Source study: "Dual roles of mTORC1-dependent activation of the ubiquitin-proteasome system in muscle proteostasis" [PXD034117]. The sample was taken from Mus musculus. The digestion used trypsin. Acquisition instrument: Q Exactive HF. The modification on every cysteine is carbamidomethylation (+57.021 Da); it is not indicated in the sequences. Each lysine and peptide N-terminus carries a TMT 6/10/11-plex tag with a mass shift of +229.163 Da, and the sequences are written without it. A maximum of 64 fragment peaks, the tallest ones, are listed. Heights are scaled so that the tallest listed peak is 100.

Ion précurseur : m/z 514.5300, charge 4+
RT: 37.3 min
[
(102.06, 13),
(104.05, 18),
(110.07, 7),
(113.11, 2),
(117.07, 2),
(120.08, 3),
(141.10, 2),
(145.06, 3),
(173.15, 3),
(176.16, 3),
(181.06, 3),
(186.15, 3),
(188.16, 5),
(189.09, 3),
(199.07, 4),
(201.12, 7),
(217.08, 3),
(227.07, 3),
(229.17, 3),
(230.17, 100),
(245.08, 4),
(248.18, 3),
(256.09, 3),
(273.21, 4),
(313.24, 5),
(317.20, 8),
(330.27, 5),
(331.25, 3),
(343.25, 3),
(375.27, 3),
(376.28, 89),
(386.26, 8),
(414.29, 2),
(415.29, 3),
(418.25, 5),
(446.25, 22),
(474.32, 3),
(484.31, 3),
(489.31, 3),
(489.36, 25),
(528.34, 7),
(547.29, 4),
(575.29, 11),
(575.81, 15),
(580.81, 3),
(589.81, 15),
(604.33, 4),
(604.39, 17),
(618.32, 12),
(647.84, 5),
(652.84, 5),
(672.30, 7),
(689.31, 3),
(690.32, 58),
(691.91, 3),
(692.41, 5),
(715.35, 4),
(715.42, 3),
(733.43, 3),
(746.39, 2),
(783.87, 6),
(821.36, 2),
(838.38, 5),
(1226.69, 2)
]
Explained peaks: 376.28 (y1 +K), 489.36 (y2 +L), 604.39 (y3 +D), 733.43 (y4 +E), 317.20 (b1 +S), 446.25 (b2 +E), 575.29 (b3 +E), 690.32 (b4 +D), 821.36 (b5 +M), 589.81 (b6++ +K), 618.32 (b7++ +G), 783.87 (b10++ +SED), 715.42 (y4-H2O), 672.30 (b4-H2O), 580.81 (b6-H2O++), 652.84 (b8-H2O++), 418.25 (a2), 547.29 (a3), 117.07 (internal-GS-CO), 145.06 (internal-GS), 189.09 (internal-SE-CO), 199.07 (internal-SE-H2O), 217.08 (internal-SE), 227.07 (internal-ED-H2O), 245.08 (internal-ED), 415.29 (internal-KG), 489.31 (internal-MK), 102.06 (E immonium), 104.05 (M immonium), 230.17 (whole tag)
Possible identities:
  SEEDMKGSEDLK	confident
Mods: only the fixed ones | Error: +4.8 ppm | Bond coverage: 11 of 11 | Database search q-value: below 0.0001 | Protein: Myoglobin (Mb, P04247) | Organism: Mus musculus | Precursor neutral mass: 2054.091 Da | Order taken from the database: none